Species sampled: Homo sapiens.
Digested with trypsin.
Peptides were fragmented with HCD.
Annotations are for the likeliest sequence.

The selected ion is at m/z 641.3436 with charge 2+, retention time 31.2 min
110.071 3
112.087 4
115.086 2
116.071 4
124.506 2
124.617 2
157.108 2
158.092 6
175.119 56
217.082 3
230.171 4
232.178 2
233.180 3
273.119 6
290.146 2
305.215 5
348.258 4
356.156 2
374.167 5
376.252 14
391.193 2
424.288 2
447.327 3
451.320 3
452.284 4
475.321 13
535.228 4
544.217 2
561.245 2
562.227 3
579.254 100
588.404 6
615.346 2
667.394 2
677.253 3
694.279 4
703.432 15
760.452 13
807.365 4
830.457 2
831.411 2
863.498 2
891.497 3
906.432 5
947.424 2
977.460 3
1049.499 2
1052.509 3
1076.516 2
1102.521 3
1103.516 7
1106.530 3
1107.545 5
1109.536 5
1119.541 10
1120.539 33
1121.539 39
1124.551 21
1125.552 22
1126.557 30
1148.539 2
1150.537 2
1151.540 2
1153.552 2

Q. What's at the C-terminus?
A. Arginine, R.

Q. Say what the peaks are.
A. 175.119 [y1] | 290.146 [y2] | 391.193 [y3] | 579.254 [y5] | 694.279 [y6] | 807.365 [y7] | 906.432 [y8] | 376.252 [b1] | 475.321 [b2] | 588.404 [b3] | 703.432 [b4] | 760.452 [b5] | 891.497 [b6] | 157.108 [y1-H2O] | 158.092 [y1-NH3] | 273.119 [y2-NH3] | 374.167 [y3-NH3] | 561.245 [y5-H2O] | 562.227 [y5-NH3] | 677.253 [y6-NH3] | 348.258 [a1] | 447.327 [a2] | 863.498 [a6] | 217.082 [int(TD)] | 112.087 [immonium R-NH3] | 305.215 [tag ion]

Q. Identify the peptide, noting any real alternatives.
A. {"(tmtpro)-AVIDGMTDR": "99%"}

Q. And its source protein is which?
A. Tetratricopeptide repeat protein 27 (TTC27, Q6P3X3), residues 674 to 682.

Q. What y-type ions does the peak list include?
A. y1, y2, y3, y5, y6, y7 and y8.

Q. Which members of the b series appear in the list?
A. b1, b2, b3, b4, b5 and b6.

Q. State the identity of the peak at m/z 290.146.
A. The peak at m/z 290.146 belongs to y2, i.e. the last 2 residues (DR), charge 1+.